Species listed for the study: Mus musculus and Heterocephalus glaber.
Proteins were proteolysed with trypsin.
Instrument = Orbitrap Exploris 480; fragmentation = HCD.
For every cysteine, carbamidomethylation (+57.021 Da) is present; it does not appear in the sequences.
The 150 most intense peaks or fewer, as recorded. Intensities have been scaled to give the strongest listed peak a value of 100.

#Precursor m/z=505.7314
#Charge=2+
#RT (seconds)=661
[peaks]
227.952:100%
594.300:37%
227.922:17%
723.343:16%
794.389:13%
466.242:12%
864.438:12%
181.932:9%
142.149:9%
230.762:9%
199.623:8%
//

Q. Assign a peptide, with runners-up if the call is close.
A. ESAEGAYQR - high, 99%

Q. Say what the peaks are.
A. y3 at 466.242, y5 at 594.300, y6 at 723.343, y7 at 794.389

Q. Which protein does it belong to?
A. Apolipoprotein B-100 (GW7_11030, G5AZB7, Heterocephalus glaber), residues 4253 to 4261; it is shared, with other genes numbering 1.

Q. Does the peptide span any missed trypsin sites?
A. Count: 0.